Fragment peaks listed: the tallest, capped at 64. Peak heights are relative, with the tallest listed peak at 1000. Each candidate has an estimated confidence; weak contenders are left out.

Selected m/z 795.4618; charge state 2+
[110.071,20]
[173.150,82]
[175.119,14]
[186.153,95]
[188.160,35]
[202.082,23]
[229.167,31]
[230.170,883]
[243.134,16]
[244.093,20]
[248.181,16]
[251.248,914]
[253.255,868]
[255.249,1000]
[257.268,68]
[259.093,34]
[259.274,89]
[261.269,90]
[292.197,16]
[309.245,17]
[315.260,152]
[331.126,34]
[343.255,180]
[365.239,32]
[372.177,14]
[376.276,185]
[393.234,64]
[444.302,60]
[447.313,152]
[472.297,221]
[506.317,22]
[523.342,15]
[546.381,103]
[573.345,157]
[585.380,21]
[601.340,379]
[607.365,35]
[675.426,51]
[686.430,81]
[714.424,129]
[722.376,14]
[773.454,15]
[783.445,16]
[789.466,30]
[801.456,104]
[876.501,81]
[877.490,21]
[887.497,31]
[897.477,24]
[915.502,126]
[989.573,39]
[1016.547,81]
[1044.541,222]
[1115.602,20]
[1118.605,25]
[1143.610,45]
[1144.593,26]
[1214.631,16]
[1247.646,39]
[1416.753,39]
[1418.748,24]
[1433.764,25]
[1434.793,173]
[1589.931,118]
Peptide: [TMT6plex]-IEELSNEIGK[TMT6plex]
Confidence: tentative
Alternative assignments: [TMT6plex]-IEELSENIGK[TMT6plex] (doubtful)
Neutral mass: 1588.909 Da
Interpreted peaks (top candidate):
376.276 y1
546.381 y3
675.426 y4
789.466 y5
876.501 y6
343.255 b1
472.297 b2
601.340 b3
714.424 b4
801.456 b5
915.502 b6
1044.541 b7
783.445 b5-H2O
315.260 a1
444.302 a2
573.345 a3
686.430 a4
1016.547 a7
331.126 internal SNE
372.177 internal EEL
230.170 cleaved tag

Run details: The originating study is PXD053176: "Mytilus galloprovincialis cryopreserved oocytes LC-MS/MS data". The biological material was derived from Mytilus galloprovincialis. Sample details: material: oocytes; multiplexed conditions: seawater control, DMSO 1.5 M, ethylene glycol 1.5 M, each cryoprotectant with flash freezing or monitored slow freezing; fraction: 4. Proteins were cut into peptides with trypsin. What were the spectra measured on? LTQ Orbitrap Elite.